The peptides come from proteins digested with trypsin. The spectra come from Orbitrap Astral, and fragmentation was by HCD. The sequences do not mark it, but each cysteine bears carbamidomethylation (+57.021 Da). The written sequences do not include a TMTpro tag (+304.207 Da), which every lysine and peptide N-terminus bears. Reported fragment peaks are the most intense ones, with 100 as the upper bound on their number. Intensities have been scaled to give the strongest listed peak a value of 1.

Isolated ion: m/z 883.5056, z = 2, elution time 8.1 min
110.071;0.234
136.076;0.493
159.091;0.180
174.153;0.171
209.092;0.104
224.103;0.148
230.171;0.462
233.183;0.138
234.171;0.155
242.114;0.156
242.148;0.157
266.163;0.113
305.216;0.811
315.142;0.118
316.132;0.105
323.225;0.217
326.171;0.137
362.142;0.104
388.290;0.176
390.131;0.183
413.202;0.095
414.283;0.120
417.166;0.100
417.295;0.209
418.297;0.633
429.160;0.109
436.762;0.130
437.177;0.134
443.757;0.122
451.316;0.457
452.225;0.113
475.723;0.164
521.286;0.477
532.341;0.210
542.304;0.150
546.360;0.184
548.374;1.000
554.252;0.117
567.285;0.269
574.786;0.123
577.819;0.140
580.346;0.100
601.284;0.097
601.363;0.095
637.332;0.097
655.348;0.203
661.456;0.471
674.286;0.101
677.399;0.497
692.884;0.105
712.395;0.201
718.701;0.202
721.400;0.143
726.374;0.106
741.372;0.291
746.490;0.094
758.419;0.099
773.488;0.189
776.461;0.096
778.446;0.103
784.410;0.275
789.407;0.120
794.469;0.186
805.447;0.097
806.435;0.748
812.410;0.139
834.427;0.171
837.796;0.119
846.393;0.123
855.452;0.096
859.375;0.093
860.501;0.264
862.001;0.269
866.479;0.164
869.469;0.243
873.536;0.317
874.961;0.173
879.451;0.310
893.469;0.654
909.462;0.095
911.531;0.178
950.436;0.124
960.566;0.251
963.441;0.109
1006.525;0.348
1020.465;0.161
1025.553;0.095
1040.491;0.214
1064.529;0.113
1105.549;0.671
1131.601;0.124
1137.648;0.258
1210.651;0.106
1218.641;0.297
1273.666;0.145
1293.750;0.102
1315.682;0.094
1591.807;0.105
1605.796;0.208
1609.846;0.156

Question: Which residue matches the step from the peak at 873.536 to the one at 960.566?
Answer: Observed 87.030, residue mass 87.032, matched to serine (S).

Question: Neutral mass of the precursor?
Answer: 1764.997 Da. Working: subtract the proton mass 1.00728 from the m/z, then multiply by 2.

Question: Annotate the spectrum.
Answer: 305.216 intact tag, 326.171 internal PDL, 413.202 internal SPDL, 418.297 b1, 429.160 internal ESPD, 451.316 y1, 546.360 b2, 548.374 y2, 661.456 y3, 677.399 b3, 778.446 a4, 789.407 b4-NH3, 806.435 b4, 873.536 y5, 893.469 b5, 960.566 y6, 1105.549 b7, 1218.641 b8, 1315.682 b9

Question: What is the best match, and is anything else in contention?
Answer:
1. LQMESPDLPK [0.99]

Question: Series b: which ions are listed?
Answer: b1, b2, b3, b4, b5, b7, b8 and b9.